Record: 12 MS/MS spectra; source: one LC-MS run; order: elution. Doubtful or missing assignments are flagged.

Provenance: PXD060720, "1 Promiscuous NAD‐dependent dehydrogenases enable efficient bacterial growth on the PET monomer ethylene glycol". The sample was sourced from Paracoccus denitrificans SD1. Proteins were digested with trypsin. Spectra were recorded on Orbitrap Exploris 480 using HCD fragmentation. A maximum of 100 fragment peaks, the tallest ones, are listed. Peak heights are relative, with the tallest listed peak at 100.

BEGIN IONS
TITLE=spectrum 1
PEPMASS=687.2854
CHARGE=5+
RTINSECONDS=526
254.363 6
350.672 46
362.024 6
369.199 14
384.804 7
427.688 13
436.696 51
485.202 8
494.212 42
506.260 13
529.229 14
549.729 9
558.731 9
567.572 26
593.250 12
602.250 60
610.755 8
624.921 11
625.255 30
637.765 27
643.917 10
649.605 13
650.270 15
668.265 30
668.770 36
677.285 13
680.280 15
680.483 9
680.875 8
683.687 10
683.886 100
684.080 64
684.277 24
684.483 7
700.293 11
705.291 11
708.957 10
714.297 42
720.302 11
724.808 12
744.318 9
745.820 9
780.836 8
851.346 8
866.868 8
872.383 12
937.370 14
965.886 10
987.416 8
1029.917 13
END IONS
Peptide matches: unknown
Neutral mass: 3431.391 Da

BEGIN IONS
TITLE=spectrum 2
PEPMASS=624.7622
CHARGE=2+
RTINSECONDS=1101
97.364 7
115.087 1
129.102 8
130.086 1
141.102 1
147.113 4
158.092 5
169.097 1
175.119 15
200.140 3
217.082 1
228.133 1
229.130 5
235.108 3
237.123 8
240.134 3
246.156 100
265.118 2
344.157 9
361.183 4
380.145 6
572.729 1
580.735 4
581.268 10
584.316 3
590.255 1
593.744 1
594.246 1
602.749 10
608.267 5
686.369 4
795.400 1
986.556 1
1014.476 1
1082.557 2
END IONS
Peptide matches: unknown
Neutral mass: 1247.510 Da

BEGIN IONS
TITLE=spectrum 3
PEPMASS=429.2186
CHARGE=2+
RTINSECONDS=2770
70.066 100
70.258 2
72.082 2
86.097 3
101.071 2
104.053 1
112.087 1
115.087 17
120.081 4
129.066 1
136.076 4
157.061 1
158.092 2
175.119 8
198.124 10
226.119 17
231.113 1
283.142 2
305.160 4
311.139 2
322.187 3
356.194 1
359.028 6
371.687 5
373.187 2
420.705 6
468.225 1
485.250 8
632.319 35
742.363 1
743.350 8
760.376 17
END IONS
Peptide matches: no reliable match
Neutral mass: 856.423 Da

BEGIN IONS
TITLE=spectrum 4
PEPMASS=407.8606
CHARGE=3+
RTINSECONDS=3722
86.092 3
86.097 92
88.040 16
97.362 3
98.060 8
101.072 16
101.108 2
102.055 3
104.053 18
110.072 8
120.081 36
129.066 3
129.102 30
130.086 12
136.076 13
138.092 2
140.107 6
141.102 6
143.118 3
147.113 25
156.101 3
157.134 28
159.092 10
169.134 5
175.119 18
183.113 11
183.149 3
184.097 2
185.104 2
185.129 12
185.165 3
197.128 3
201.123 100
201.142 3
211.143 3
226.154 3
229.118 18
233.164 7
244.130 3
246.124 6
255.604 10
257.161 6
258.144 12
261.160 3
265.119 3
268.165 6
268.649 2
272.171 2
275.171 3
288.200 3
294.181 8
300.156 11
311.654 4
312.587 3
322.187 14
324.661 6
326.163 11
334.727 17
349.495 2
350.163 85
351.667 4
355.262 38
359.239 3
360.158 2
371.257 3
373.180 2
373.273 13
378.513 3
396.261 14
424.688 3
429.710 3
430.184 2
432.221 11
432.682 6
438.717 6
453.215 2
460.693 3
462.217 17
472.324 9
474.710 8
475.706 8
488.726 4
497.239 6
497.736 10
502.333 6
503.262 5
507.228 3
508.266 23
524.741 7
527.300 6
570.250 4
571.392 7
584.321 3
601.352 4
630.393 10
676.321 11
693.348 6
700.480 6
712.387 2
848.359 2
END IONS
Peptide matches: unknown
Neutral mass: 1220.560 Da
Several fragments fit a peptide of similar m/z: KPGIMGQWFR (3+, m/z 407.22): 175.12 [y1], 226.15 [b2], 322.19 [y2], 396.26 [b4], 508.27 [y3], 527.30 [b5], 584.32 [b6], 693.35 [y5]

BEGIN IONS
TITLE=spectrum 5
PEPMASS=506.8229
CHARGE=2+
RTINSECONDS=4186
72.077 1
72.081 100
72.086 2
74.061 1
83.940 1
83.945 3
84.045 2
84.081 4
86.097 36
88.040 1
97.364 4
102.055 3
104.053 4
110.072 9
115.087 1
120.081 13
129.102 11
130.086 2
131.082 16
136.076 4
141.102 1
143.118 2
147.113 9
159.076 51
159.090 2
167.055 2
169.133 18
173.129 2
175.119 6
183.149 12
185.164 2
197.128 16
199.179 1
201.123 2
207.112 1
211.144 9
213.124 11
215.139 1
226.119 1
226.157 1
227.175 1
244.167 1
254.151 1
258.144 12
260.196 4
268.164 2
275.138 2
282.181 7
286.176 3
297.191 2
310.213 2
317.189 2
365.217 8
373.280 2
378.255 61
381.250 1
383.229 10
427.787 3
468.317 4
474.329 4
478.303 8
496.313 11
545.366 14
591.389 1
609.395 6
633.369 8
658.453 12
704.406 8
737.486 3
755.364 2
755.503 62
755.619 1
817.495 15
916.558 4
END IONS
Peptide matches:
1. (ac)-LINLEKLK (0.30)
Neutral mass: 1011.631 Da
Ions assigned: 147.11 [y1], 260.20 [y2], 383.23 [b3], 496.31 [b4], 129.10 [y1-H2O], 130.09 [y1-NH3], 365.22 [b3-H2O], 478.30 [b4-H2O], 468.32 [a4], 84.05 [immonium E-H2O], 84.08 [immonium K-NH3], 86.10 [immonium L/I], 102.06 [immonium E]

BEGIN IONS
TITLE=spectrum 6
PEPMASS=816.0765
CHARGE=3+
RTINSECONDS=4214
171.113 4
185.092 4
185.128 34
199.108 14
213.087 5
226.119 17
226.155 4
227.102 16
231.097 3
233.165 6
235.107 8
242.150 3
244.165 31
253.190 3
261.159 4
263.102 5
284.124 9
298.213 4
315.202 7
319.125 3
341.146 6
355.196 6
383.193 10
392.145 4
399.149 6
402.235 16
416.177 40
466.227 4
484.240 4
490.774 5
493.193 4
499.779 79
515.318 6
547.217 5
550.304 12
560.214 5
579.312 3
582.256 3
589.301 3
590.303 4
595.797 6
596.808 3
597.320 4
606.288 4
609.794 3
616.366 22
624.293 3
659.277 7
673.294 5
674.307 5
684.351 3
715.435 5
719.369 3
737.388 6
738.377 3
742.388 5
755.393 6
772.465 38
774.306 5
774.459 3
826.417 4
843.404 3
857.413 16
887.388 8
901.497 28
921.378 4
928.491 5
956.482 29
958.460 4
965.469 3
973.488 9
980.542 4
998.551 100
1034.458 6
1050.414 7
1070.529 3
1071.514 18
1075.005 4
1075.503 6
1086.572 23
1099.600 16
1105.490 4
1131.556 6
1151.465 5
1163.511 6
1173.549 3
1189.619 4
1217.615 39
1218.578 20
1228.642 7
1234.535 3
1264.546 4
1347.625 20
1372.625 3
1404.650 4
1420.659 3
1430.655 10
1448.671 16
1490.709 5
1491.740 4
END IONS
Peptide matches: unassigned
Neutral mass: 2445.208 Da
Several fragments fit a peptide of similar m/z: LALGYSHDVNFETPEGVTISAPK (3+, m/z 815.75): 185.13 [b2], 244.17 [y2], 298.21 [b3], 315.20 [y3], 402.24 [y4], 515.32 [y5], 616.37 [y6], 715.44 [y7], 742.39 [b7], 857.41 [b8], 901.50 [y9], 956.48 [b9], 998.55 [y10], 1070.53 [b10], 1099.60 [y11], 1228.64 [y12]

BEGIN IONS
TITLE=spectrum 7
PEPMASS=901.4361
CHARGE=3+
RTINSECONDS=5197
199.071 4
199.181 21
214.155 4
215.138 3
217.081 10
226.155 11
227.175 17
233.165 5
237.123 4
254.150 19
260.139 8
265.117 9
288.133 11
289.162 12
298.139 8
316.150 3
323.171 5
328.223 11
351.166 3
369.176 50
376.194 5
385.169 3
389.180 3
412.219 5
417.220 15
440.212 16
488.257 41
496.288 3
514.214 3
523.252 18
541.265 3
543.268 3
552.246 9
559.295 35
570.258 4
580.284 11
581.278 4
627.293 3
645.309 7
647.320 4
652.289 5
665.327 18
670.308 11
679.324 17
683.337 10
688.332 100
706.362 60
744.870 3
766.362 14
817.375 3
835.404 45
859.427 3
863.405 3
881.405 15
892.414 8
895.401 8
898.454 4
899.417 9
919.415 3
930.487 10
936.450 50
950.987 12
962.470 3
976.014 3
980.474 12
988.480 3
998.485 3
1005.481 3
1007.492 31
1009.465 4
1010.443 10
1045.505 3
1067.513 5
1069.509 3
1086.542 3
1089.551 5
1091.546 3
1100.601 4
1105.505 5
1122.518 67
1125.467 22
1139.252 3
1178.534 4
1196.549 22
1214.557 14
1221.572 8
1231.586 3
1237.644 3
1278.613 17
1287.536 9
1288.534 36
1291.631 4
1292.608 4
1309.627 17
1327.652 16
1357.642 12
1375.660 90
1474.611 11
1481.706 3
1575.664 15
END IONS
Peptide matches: unknown
Neutral mass: 2701.286 Da

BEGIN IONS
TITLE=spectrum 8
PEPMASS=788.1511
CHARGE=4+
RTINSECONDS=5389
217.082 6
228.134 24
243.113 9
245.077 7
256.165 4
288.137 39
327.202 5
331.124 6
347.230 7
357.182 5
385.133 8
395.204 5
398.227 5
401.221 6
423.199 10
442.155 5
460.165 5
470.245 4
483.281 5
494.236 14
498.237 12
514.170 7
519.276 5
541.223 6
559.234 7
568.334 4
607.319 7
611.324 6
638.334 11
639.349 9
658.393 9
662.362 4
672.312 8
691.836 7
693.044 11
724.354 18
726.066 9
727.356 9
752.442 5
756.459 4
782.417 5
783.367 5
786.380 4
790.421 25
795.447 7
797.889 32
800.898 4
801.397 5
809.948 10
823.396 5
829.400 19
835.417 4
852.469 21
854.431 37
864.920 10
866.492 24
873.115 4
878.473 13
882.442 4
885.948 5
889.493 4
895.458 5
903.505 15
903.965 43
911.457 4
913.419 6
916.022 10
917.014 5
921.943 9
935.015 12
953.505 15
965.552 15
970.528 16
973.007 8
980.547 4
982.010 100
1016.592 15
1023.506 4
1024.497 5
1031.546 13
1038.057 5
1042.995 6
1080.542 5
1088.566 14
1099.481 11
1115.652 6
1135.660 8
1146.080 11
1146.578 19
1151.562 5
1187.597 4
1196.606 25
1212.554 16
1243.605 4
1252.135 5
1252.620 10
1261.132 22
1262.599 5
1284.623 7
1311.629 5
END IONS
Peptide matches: no confident match
Neutral mass: 3148.575 Da

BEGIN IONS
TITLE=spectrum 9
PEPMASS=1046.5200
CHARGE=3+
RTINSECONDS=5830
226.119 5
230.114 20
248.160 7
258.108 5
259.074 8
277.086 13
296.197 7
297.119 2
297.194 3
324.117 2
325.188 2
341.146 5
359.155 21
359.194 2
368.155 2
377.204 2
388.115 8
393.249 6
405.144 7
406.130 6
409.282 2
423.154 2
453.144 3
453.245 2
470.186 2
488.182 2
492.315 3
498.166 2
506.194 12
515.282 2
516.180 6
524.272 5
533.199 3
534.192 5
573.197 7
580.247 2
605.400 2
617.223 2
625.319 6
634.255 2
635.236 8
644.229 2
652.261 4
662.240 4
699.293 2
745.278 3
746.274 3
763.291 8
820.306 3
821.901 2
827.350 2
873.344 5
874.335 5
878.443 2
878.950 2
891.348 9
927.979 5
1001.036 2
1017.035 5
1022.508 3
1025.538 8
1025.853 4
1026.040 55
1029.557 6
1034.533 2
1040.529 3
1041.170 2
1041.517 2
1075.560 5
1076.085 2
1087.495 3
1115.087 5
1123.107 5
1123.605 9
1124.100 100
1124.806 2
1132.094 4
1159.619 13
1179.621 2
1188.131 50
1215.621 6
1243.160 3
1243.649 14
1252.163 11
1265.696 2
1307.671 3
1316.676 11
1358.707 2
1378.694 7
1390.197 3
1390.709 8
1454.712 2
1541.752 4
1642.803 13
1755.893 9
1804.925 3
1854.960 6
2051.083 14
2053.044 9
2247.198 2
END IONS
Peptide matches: not identified
Neutral mass: 3136.538 Da

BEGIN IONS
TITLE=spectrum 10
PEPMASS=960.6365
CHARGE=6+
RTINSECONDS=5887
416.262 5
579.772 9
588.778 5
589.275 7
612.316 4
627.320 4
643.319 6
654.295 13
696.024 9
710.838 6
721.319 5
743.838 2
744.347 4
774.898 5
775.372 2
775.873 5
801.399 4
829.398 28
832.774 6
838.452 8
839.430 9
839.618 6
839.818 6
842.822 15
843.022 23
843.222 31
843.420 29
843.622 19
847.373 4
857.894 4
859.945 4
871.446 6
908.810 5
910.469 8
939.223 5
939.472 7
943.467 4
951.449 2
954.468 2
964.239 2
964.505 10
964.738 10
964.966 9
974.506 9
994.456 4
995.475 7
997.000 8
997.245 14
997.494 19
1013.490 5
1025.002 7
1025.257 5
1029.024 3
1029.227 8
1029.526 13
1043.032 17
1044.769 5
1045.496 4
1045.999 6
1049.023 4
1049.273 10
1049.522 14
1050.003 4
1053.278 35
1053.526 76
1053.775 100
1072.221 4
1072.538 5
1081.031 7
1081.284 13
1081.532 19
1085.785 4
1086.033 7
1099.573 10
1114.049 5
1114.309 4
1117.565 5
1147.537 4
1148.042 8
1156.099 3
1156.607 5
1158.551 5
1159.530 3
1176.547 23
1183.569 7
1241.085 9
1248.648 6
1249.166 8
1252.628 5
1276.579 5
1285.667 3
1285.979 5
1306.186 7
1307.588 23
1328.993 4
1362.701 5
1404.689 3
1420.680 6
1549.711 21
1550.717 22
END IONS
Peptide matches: unknown
Neutral mass: 5757.775 Da

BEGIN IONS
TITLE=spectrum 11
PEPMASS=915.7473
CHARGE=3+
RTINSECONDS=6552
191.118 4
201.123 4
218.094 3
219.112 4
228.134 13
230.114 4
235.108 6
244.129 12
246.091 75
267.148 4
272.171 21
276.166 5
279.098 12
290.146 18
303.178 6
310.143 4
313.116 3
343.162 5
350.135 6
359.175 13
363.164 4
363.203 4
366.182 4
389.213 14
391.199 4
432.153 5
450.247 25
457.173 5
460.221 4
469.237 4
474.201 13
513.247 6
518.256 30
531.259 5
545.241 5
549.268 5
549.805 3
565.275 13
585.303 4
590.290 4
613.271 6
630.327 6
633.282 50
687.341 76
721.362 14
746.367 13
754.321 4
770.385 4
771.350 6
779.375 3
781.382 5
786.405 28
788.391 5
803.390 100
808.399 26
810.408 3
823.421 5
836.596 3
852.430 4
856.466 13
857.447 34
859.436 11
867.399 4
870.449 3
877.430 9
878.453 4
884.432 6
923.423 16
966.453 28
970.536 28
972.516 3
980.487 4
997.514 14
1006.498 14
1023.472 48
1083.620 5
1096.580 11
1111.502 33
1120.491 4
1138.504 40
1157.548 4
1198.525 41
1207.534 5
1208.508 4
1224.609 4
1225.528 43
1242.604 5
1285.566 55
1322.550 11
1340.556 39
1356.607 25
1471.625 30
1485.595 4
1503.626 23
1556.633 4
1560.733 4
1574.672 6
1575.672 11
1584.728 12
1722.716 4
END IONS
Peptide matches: unidentified
Neutral mass: 2744.220 Da

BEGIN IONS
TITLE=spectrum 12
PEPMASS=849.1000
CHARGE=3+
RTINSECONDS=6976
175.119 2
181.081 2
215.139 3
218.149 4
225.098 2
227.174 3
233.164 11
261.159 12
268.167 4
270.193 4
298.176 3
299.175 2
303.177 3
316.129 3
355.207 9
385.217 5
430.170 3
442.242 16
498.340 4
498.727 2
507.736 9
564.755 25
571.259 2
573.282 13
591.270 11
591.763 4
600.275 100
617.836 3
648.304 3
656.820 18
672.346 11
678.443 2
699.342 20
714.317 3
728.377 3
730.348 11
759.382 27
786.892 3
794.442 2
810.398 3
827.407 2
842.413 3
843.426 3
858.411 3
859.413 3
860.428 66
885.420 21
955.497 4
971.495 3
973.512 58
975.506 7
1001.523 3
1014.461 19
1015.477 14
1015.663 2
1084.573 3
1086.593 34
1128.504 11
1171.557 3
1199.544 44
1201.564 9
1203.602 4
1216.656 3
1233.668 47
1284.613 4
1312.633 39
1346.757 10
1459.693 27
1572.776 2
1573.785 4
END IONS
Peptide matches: no peptide assigned
Neutral mass: 2544.278 Da